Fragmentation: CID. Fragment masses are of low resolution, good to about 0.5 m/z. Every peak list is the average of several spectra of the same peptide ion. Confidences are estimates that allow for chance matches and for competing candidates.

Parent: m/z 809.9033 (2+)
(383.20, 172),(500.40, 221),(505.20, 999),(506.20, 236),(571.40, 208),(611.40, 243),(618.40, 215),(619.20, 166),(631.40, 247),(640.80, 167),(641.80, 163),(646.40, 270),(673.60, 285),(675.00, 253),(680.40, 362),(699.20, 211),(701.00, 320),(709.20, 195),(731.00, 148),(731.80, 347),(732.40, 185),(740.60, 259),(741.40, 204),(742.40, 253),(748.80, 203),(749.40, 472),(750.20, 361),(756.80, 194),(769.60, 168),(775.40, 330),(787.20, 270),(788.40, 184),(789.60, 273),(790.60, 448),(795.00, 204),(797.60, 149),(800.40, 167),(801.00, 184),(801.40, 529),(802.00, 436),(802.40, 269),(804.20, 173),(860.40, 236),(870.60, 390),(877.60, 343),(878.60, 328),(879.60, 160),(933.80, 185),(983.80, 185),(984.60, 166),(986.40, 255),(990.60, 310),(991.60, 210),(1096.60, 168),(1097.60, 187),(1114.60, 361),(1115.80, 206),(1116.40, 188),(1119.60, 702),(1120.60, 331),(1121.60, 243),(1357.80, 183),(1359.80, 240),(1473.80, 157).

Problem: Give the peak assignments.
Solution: 383.20 [b4-18], 500.40 [b5], 505.20 [y4], 506.20 [y4 M+1], 611.40 [b6-18], 618.40 [y5], 732.40 [y6-17], 742.40 [b7], 749.40 [y6], 801.00 [parent-18^2], 860.40 [y7-17], 870.60 [b8], 877.60 [y7], 990.60 [y8], 991.60 [y8 M+1], 1096.60 [b10-18], 1097.60 [b10-17], 1114.60 [b10], 1119.60 [y9], 1120.60 [y9 M+1], 1357.80 [b12], 1359.80 [y12-17]

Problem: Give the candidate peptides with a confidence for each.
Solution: EISAVELQMINEDK (confidence 99%)

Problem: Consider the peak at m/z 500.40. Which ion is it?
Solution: The annotation at m/z 500.40 is b5, which stands for the first 5 residues (EISAV), charge 1+.

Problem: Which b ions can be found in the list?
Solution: b5, b7, b8, b10 and b12.